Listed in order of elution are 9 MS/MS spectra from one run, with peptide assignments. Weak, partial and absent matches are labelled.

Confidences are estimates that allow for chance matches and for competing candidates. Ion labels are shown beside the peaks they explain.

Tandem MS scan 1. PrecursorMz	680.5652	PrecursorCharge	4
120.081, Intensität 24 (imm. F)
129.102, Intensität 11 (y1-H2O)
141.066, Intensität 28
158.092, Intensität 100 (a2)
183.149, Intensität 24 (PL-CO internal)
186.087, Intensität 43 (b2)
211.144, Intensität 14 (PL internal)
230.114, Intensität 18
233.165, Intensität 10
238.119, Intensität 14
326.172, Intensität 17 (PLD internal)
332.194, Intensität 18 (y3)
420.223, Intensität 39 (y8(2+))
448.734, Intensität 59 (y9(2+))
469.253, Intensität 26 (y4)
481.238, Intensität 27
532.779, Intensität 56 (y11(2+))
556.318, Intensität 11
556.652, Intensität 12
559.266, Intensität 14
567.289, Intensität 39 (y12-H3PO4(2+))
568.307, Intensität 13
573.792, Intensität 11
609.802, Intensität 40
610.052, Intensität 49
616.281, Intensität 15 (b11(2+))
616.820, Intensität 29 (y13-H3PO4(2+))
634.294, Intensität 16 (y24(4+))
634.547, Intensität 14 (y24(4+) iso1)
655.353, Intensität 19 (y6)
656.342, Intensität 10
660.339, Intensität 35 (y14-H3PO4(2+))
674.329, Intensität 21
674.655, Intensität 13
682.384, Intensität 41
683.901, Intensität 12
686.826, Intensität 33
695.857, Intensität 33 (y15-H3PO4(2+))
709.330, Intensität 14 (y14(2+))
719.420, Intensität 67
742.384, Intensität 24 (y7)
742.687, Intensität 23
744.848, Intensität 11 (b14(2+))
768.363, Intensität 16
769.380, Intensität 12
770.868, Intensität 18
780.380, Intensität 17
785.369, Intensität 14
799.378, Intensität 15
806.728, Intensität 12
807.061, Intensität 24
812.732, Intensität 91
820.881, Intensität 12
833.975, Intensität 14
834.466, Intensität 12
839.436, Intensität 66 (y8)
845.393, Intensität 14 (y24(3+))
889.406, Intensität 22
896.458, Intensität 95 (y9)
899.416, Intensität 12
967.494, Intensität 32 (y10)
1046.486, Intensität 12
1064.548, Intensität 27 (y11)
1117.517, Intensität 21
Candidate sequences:
* NAPLDSKDENFASVS[+79.9663]PAGPSSVHNAK, probability 98%
Chemical formula: C112H176N33O44P

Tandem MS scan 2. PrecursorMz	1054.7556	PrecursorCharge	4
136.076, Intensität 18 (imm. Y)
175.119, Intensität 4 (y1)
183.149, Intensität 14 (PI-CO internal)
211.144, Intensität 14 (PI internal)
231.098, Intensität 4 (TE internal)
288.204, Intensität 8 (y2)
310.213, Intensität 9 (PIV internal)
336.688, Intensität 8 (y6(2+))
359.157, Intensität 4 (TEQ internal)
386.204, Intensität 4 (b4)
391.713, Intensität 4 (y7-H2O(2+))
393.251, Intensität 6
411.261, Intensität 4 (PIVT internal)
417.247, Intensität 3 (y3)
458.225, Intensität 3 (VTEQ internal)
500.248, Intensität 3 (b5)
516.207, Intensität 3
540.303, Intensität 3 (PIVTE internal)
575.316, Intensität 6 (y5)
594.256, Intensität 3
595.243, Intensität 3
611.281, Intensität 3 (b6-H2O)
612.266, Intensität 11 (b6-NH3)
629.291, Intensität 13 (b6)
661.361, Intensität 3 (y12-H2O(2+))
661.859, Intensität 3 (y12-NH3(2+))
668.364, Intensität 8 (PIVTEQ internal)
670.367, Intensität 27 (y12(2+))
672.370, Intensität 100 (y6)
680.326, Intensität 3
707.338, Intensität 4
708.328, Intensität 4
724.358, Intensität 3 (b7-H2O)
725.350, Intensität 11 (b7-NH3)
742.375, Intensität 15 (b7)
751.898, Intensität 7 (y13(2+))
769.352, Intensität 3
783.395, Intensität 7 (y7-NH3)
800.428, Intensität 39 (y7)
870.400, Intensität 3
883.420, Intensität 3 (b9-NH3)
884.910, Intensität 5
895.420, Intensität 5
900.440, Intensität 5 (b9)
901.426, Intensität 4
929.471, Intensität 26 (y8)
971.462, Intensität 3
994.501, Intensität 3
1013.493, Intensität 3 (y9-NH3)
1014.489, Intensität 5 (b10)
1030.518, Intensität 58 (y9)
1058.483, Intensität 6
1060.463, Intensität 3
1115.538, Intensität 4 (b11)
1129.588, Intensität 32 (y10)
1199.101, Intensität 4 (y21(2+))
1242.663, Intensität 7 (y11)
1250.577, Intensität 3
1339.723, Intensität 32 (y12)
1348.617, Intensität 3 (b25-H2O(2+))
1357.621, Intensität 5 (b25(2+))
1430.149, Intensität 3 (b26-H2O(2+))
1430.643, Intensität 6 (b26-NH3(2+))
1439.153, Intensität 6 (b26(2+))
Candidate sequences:
* ISNANEISANTNN[+0.9840]TC[+57.0215]TISTSKFESQYPIVTEQPSAEIR, probability 40%
* ISNANEISANTN[+0.9840]NTC[+57.0215]TISTSKFESQYPIVTEQPSAEIR, probability 40%
* another sequence or form, probability 20%
Same sequence; the site is what is uncertain.

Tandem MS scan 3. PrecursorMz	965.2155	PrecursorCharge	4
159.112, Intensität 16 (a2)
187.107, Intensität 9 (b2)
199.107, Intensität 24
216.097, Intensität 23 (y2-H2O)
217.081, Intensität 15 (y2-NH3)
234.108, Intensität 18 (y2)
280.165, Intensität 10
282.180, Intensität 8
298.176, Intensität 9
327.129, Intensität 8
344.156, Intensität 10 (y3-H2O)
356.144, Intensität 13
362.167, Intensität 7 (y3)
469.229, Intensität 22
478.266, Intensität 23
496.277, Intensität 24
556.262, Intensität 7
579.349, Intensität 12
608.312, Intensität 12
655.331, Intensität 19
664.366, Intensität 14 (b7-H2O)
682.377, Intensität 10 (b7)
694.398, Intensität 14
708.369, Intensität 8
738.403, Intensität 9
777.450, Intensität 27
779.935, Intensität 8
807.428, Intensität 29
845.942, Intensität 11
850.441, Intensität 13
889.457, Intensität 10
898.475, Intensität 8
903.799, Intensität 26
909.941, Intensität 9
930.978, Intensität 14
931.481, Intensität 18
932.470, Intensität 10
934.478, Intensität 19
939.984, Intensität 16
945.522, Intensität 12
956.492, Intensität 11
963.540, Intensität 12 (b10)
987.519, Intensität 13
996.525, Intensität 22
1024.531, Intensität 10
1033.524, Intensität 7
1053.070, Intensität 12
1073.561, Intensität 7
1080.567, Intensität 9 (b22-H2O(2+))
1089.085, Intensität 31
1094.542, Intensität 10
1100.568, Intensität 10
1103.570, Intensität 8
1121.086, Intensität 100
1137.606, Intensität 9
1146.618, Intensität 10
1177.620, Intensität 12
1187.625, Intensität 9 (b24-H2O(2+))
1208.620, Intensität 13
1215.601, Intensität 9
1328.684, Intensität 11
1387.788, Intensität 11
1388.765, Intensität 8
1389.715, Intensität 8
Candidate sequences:
* SVPTPSLPIAPPVAPHDSEATLLTNSNN[+0.9840]GSSNNNTQNT, probability 30%
* SVPTPSLPIAPPVAPHDSEATLLTN[+0.9840]SNNGSSNNNTQNT, probability 5%
* SVPTPSLPIAPPVAPHDSEATLLTNSN[+0.9840]NGSSNNNTQNT, probability 5%
* SVPTPSLPIAPPVAPHDSEATLLTNSNNGSSN[+0.9840]NNTQNT, probability 5%
* another sequence or form, probability 55%

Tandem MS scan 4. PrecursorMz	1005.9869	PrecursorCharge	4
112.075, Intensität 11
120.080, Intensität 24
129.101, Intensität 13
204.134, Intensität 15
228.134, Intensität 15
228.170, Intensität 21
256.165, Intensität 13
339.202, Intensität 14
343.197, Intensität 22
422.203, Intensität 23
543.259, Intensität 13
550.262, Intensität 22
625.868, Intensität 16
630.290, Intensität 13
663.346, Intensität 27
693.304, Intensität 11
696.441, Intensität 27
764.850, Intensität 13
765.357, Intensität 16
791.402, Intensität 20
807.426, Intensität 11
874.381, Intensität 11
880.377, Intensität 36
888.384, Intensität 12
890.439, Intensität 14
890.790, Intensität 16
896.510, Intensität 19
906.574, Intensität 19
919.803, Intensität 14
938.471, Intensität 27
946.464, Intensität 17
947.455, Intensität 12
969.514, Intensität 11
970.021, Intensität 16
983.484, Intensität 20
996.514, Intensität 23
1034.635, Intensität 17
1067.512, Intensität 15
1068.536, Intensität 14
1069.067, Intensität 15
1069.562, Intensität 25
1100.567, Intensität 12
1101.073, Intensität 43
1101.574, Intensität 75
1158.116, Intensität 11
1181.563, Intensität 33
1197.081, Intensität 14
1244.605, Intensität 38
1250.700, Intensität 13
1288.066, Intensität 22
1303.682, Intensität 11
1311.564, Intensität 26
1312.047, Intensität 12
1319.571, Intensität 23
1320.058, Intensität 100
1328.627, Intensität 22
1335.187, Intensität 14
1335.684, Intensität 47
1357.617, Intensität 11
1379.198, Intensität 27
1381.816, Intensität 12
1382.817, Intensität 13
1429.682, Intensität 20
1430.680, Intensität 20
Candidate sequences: no reliable match

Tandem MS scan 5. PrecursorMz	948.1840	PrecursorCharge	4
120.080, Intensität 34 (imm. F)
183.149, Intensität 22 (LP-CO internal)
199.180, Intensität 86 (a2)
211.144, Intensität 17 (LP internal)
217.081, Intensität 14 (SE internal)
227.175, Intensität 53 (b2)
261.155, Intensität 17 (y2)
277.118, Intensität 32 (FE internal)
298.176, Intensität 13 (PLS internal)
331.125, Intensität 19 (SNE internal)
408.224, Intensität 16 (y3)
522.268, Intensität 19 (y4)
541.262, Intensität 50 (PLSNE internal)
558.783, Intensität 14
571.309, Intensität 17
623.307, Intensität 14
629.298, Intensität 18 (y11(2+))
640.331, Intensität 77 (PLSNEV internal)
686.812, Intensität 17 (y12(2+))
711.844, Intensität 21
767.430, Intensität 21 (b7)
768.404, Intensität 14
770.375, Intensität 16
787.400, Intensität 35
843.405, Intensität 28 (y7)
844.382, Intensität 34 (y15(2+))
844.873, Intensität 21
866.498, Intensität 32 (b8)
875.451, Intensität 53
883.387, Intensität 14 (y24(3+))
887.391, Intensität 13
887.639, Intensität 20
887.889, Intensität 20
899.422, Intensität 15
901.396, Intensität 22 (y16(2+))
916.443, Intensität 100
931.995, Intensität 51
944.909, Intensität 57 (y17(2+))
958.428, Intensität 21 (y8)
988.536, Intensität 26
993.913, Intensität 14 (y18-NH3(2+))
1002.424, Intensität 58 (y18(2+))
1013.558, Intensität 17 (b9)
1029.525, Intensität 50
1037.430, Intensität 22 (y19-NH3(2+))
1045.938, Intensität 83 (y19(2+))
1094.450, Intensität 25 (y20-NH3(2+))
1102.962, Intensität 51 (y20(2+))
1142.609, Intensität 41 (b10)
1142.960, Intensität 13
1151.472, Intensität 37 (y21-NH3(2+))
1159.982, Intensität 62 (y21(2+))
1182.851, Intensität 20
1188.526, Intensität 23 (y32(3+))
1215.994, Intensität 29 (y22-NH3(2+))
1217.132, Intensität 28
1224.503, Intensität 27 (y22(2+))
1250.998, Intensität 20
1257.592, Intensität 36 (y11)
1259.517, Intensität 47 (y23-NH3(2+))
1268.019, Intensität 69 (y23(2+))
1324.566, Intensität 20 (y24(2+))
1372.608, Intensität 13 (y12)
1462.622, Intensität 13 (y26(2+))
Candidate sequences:
* ILPLSNEVFEISENNSDSNSNNN[+0.9840]GNKDSSFNFNK, probability 98%
Chemical formula: C159H241N45O63; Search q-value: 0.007

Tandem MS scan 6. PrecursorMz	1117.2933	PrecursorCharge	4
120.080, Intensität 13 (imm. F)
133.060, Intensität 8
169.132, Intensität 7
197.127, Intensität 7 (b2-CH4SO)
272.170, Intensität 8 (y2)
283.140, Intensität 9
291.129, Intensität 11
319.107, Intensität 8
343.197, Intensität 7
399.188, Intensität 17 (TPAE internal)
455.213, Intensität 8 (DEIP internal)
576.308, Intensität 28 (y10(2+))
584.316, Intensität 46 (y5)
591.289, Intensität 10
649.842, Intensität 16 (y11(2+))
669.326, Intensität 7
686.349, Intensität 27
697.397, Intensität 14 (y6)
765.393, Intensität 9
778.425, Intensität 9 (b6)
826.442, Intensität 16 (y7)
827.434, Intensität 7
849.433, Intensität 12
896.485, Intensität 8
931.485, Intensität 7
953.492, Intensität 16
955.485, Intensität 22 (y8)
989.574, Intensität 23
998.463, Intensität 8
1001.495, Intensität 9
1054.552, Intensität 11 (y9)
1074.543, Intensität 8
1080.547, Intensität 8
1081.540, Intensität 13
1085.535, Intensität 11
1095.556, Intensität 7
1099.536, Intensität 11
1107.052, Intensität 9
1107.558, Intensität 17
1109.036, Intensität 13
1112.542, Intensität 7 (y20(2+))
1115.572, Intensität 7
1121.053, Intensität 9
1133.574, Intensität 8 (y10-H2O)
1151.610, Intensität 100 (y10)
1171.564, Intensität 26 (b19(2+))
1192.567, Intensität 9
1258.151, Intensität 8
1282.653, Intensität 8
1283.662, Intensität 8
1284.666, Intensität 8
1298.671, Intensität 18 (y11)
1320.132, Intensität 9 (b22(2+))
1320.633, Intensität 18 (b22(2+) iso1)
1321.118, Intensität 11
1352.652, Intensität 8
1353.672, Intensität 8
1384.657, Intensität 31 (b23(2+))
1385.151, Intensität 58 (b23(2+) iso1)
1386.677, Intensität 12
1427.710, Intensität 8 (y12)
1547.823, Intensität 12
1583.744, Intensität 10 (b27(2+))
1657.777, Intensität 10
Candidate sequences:
* LM[+15.9949]ELKFPSQDEIPDDRFYTPAEEPTAEFPVEELPNTPR via the M+2 peak, probability 90%
Chemical formula: C200H299N47O67S

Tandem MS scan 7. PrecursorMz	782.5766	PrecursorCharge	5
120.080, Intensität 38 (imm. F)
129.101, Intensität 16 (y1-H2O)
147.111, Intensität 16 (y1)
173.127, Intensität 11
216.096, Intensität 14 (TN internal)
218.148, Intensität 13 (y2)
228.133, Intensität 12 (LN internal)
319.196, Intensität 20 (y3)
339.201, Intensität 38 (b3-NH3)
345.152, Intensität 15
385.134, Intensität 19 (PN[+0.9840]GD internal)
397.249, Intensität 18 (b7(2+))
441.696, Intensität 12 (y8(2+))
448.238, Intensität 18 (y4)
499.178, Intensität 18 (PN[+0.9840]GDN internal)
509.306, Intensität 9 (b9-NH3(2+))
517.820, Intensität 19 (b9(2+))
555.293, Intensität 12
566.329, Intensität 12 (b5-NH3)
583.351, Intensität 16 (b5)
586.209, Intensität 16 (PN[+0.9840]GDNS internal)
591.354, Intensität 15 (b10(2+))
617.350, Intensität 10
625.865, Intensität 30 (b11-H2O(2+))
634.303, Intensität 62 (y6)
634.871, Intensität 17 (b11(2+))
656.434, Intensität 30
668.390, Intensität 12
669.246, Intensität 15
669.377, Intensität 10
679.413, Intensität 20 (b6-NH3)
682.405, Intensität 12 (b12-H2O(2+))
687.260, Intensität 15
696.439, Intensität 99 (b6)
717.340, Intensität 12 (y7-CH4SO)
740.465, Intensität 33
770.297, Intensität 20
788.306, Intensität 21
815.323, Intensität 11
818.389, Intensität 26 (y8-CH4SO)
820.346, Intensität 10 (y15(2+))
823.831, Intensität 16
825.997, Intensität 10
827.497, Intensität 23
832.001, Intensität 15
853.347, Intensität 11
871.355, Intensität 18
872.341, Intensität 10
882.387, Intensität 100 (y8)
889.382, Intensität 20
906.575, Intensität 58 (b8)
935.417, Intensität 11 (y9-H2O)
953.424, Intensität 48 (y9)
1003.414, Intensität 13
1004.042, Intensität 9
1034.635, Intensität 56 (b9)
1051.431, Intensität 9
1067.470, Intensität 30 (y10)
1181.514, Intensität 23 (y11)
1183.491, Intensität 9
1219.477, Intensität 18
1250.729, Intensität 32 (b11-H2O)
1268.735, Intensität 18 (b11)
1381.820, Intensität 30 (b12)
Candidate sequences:
* KLNLNLPLQFSLPN[+0.9840]GDNSTTTNTDQNNATM[+15.9949]GEETAK, probability 50%
* KLNLNLPLQFSLPNGDNSTTTNTDQNNATM[+15.9949]GEETAK via the M+1 peak, probability 20%
* KLNLNLPLQFSLPNGDN[+0.9840]STTTNTDQNNATM[+15.9949]GEETAK, probability 10%
* KLNLNLPLQFSLPNGDNSTTTN[+0.9840]TDQNNATM[+15.9949]GEETAK, probability 5%
A deamidated peptide is hard to tell from a heavier isotope of the unmodified one.

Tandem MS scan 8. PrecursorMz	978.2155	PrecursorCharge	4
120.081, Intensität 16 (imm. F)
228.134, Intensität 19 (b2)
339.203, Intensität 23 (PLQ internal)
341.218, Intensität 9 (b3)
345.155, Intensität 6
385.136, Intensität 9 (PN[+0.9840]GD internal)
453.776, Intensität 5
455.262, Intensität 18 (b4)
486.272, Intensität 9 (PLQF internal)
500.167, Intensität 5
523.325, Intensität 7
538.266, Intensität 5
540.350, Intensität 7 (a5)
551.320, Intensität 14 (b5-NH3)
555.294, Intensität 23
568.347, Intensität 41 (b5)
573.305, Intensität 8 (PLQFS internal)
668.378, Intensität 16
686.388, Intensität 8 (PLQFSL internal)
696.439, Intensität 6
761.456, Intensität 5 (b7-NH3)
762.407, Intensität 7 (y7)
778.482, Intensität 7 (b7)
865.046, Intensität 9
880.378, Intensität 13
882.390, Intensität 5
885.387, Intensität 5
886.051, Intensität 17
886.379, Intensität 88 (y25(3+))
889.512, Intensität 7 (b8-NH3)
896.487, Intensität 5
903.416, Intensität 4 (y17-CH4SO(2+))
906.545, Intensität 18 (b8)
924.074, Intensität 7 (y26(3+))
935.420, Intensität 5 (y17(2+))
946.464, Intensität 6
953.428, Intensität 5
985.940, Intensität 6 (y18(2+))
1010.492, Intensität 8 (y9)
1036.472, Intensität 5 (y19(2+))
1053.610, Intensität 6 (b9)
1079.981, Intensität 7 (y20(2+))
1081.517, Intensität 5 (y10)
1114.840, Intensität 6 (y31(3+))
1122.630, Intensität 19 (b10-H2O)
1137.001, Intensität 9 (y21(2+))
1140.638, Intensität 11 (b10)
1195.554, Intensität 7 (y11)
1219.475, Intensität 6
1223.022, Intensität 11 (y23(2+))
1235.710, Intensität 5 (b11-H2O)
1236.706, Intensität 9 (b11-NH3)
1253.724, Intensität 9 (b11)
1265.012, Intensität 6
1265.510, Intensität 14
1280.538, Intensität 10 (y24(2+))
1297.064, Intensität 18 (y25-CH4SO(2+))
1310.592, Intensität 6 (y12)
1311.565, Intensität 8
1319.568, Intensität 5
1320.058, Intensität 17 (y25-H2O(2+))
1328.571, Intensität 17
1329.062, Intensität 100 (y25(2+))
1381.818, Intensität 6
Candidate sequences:
* LNLNLPLQFSLPN[+0.9840]GDNSTTTNTDQN[+0.9840]NATM[+15.9949]GEETAKK, probability 70%
* LNLNLPLQFSLPN[+0.9840]GDNSTTTNTDQNN[+0.9840]ATM[+15.9949]GEETAKK, probability 15%
* LNLNLPLQFSLPN[+0.9840]GDNSTTTN[+0.9840]TDQNNATM[+15.9949]GEETAKK, probability 5%
Same sequence; the site is what is uncertain.

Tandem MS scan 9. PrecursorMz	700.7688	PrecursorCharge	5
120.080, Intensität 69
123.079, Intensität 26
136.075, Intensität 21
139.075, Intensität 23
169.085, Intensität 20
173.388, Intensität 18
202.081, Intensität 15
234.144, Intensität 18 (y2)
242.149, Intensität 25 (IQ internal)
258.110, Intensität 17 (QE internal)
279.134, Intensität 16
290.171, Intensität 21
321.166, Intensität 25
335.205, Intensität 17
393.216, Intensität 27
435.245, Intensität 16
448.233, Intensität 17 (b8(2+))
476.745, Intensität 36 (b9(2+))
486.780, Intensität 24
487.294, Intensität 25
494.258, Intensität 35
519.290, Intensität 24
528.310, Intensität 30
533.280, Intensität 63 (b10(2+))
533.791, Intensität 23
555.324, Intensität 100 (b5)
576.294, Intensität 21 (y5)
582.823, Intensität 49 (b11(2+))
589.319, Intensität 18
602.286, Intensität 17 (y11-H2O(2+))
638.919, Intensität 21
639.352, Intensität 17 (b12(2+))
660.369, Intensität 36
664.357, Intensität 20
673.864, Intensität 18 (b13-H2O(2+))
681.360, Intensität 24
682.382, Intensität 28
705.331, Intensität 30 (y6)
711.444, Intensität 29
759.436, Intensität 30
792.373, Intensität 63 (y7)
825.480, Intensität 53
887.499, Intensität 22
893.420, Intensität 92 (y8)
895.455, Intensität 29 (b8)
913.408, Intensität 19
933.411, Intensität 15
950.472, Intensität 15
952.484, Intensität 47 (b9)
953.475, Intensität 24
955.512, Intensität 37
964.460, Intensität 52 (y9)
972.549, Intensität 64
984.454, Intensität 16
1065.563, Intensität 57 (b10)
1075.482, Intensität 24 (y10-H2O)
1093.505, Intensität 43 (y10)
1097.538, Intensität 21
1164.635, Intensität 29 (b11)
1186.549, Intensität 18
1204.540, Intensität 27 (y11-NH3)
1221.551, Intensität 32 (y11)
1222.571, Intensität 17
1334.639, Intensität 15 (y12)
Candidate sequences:
* IRGIDPQDGLVLSVAGQTETLIQEATSEDNLSK via the M+2 peak, probability 85%
* another sequence or form, probability 15%
Chemical formula: C148H249N41O56

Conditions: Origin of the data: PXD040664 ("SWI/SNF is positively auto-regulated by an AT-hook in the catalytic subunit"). Taxon: Saccharomyces cerevisiae. Digestion: trypsin. The fragmentation method was HCD, and the measurements were made on LTQ Orbitrap Elite.